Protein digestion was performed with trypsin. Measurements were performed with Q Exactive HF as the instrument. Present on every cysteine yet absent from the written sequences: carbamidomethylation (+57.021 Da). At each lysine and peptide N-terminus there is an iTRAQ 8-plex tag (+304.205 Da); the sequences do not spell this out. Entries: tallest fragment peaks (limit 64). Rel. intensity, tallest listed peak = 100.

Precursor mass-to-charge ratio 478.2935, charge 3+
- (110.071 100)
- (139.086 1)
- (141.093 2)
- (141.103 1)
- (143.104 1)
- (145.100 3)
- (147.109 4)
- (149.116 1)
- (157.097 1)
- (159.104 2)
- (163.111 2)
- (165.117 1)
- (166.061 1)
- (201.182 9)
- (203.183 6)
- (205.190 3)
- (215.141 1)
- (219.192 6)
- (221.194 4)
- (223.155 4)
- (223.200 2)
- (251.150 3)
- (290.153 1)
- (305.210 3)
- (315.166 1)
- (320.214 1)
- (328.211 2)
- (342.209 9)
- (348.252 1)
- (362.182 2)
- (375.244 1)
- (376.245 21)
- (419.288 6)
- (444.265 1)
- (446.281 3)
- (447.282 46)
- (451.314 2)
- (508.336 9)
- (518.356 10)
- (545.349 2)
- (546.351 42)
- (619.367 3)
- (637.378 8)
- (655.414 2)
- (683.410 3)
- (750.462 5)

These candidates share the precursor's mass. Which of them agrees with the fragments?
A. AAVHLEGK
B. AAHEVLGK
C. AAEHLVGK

The peptide is AAVHLEGK (A).

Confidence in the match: 0.99
Identified fragments: 110.071 is Imm-H; 447.282 is b2; 546.351 is b3; 376.245 is b1; 518.356 is a3; 342.209 is b4²⁺; 508.336 is y2; 637.378 is y3; 419.288 is a2; 750.462 is y4; 223.155 is int. HL-CO; 251.150 is int. HL; 683.410 is b4; 619.367 is y3-H2O; 305.210 is tag ion; 451.314 is y1; 655.414 is a4; 348.252 is a1; 444.265 is y5²⁺